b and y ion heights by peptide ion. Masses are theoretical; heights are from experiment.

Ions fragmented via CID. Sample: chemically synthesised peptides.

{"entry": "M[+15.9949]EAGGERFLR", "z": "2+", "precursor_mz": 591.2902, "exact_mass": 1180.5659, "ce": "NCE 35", "msms": [[175.119,6,"y1"],[277.085,4,"b2"],[288.203,3,"y2"],[348.122,7,"b3"],[360.711,1,"y5++"],[374.158,1,"b7++"],[389.222,1,"y6++"],[405.144,1,"b4"],[435.271,13,"y3"],[447.692,1,"b8++"],[453.251,100,"y8++"],[504.234,2,"b9++"],[517.773,3,"y9++"],[720.415,5,"y5"],[747.309,3,"b7"],[777.437,1,"y6"],[834.458,2,"y7"],[894.377,1,"b8"],[905.495,1,"y8"],[1007.461,17,"b9"],[1034.538,1,"y9"]]}

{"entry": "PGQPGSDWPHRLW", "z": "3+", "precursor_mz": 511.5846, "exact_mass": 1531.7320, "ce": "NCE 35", "msms": [[155.081,1,"b2"],[205.097,1,"y1"],[283.140,17,"b3"],[306.174,7,"y4++"],[318.181,2,"y2"],[354.701,17,"y5++"],[380.193,2,"b4"],[437.214,4,"b5"],[447.740,21,"y6++"],[474.282,6,"y3"],[505.254,3,"y7++"],[524.246,4,"b6"],[530.236,2,"b10++"],[548.770,1,"y8++"],[577.281,6,"y9++"],[608.286,2,"b11++"],[611.341,5,"y4"],[625.807,100,"y10++"],[639.273,16,"b7"],[664.828,5,"b12++"],[689.836,3,"y11++"],[708.394,15,"y5"],[718.347,15,"y12++"],[825.353,3,"b8"],[894.473,4,"y6"],[922.405,1,"b9"],[1009.500,1,"y7"],[1096.532,1,"y8"],[1153.554,1,"y9"],[1250.607,1,"y10"]]}

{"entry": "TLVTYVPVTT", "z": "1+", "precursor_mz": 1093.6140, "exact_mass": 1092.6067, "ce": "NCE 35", "msms": [[314.207,1,"b3"],[320.182,1,"y3"],[415.255,1,"b4"],[417.234,31,"y4"],[516.303,11,"y5"],[578.318,18,"b5"],[677.387,100,"b6"],[679.366,5,"y6"],[774.440,6,"b7"],[780.414,5,"y7"],[873.508,24,"b8"],[879.482,3,"y8"],[974.556,41,"b9"],[992.566,1,"y9"]]}

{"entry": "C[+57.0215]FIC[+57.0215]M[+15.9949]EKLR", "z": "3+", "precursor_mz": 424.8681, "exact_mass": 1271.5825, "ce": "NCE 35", "msms": [[175.119,4,"y1"],[208.653,1,"y3++"],[273.174,3,"y4++"],[288.203,3,"y2"],[308.106,10,"b2"],[346.692,3,"y5++"],[416.298,30,"y3"],[421.190,1,"b3"],[426.707,1,"y6++"],[483.249,100,"y7++"],[493.201,1,"b7++"],[545.341,8,"y4"],[549.743,1,"b8++"],[556.783,19,"y8++"],[581.221,1,"b4"],[692.376,1,"y5"],[728.256,1,"b5"],[852.407,1,"y6"],[857.299,1,"b6"]]}

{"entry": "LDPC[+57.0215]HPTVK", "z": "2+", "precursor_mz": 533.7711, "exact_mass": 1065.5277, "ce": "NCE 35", "msms": [[229.118,3,"b2"],[246.181,1,"y2"],[291.174,1,"y5++"],[312.134,1,"b5++"],[326.171,1,"b3"],[347.229,1,"y3"],[371.189,1,"y6++"],[411.184,3,"b7++"],[419.716,100,"y7++"],[444.282,4,"y4"],[460.718,1,"b8++"],[477.229,4,"y8++"],[486.202,1,"b4"],[581.341,3,"y5"],[623.261,3,"b5"],[720.313,1,"b6"],[741.371,1,"y6"],[821.361,1,"b7"],[838.424,12,"y7"],[920.429,2,"b8"],[953.451,1,"y8"]]}

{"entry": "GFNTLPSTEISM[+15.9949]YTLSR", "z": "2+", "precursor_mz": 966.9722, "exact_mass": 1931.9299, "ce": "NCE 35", "msms": [[319.140,1,"b3"],[375.235,1,"y3"],[420.188,2,"b4"],[476.283,1,"y4"],[533.272,9,"b5"],[558.274,1,"y9++"],[630.325,1,"b6"],[639.346,2,"y5"],[652.314,1,"y11++"],[700.840,5,"y12++"],[717.357,1,"b7"],[757.382,2,"y13++"],[786.381,2,"y6"],[807.906,1,"y14++"],[818.404,1,"b8"],[864.927,2,"y15++"],[873.413,7,"y7"],[938.461,5,"y16++"],[947.447,1,"b9"],[986.498,3,"y8"],[1060.531,2,"b10"],[1115.540,3,"y9"],[1147.563,1,"b11"],[1216.588,2,"y10"],[1294.598,1,"b12"],[1303.620,2,"y11"],[1400.673,100,"y12"],[1457.662,1,"b13"],[1513.757,2,"y13"],[1558.709,1,"b14"],[1614.804,1,"y14"],[1671.793,2,"b15"],[1758.825,1,"b16"]]}

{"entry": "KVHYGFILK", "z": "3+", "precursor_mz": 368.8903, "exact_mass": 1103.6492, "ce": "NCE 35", "msms": [[114.589,1,"b2++"],[147.113,55,"y1"],[183.118,10,"b3++"],[187.144,18,"y3++"],[228.171,10,"b2"],[260.197,27,"y2"],[260.678,27,"y4++"],[264.650,9,"b4++"],[293.161,16,"b5++"],[365.230,5,"b3"],[370.721,16,"y6++"],[373.281,16,"y3"],[423.237,45,"b7++"],[439.250,17,"y7++"],[479.779,100,"b8++"],[488.784,87,"y8++"],[520.349,45,"y4"],[528.293,4,"b4"],[577.371,73,"y5"],[585.314,1,"b5"],[732.383,3,"b6"],[740.434,15,"y6"],[845.467,9,"b7"]]}

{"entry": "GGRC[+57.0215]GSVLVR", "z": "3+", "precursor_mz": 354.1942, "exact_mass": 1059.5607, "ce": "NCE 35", "msms": [[115.050,1,"b2"],[136.079,1,"b3++"],[137.597,1,"y2++"],[175.119,8,"y1"],[194.139,12,"y3++"],[216.095,6,"b4++"],[243.674,13,"y4++"],[244.605,5,"b5++"],[271.151,2,"b3"],[274.187,48,"y2"],[287.190,3,"y5++"],[288.121,19,"b6++"],[315.700,8,"y6++"],[337.656,42,"b7++"],[387.271,100,"y3"],[394.198,26,"b8++"],[395.716,3,"y7++"],[431.182,4,"b4"],[443.732,4,"b9++"],[473.766,5,"y8++"],[486.340,24,"y4"],[488.203,5,"b5"],[502.277,2,"y9++"],[573.372,2,"y5"],[575.235,8,"b6"],[630.393,1,"y6"],[674.304,8,"b7"],[787.388,1,"b8"]]}

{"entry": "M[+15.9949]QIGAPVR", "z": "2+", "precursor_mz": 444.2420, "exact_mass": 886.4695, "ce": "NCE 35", "msms": [[175.119,4,"y1"],[221.642,1,"y4++"],[250.153,1,"y5++"],[274.187,1,"y2"],[276.101,31,"b2"],[306.695,1,"y6++"],[370.724,1,"y7++"],[371.240,30,"y3"],[389.185,53,"b3"],[446.207,1,"b4"],[499.299,100,"y5"],[517.244,9,"b5"],[612.383,53,"y6"],[614.297,1,"b6"],[713.365,2,"b7"],[740.441,2,"y7"]]}

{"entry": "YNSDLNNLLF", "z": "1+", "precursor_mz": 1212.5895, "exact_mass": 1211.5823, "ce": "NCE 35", "msms": [[365.146,1,"b3"],[392.254,1,"y3"],[480.173,3,"b4"],[506.297,2,"y4"],[593.257,7,"b5"],[620.340,13,"y5"],[707.299,11,"b6"],[733.424,9,"y6"],[821.342,12,"b7"],[848.451,3,"y7"],[934.427,64,"b8"],[935.483,8,"y8"],[1047.510,100,"b9"],[1049.526,3,"y9"]]}

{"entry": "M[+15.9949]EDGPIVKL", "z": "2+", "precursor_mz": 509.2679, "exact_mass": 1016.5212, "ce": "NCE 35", "msms": [[260.197,91,"y2"],[277.085,18,"b2"],[285.205,1,"y5++"],[359.265,56,"y3"],[371.229,1,"y7++"],[392.112,19,"b3"],[435.750,12,"y8++"],[443.721,45,"b8++"],[449.134,8,"b4"],[472.349,6,"y4"],[546.186,2,"b5"],[569.402,12,"y5"],[626.424,38,"y6"],[659.271,38,"b6"],[741.451,67,"y7"],[758.339,100,"b7"],[870.493,7,"y8"],[886.434,13,"b8"]]}